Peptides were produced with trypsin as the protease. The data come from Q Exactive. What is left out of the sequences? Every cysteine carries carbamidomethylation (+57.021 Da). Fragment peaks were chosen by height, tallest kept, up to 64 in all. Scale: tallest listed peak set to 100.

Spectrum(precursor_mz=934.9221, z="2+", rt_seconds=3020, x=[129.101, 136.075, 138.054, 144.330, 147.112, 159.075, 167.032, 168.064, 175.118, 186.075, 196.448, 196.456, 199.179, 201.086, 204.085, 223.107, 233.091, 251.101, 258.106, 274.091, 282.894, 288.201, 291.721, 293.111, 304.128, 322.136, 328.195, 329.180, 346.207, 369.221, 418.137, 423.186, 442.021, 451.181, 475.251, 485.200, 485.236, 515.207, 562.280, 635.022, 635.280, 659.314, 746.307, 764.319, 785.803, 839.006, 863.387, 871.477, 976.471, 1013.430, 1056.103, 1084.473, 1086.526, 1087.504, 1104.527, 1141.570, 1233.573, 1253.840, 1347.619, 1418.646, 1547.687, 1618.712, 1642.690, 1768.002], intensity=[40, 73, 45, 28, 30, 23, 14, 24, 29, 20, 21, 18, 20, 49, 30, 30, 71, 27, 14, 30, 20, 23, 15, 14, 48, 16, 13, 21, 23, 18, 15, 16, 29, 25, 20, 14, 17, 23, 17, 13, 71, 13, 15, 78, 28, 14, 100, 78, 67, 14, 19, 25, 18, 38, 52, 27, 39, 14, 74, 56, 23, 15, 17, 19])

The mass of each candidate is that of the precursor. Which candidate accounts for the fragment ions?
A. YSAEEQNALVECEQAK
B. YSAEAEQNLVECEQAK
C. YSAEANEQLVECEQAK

Option C: YSAEANEQLVECEQAK.

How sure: 99%
Ions assigned:
- y1, 147.112
- y3, 346.207
- y4, 475.251
- y5, 635.280
- y6, 764.319
- y7, 863.387
- y8, 976.471
- y9, 1104.527
- y10, 1233.573
- y11, 1347.619
- y12, 1418.646
- y13, 1547.687
- y14, 1618.712
- b2, 251.101
- b3, 322.136
- b4, 451.181
- y1-18, 129.101
- y3-18, 328.195
- y3-17, 329.180
- y6-18, 746.307
- y9-18, 1086.526
- b2-18, 233.091
- b3-18, 304.128
- b10-18, 1087.504
- a2, 223.107
- a4, 423.186
- int(SA), 159.075
- int(AE), 201.086
- int(EQ), 258.106
- int(CEQ), 418.137
- int(NEQL), 485.236
- immonium Y, 136.075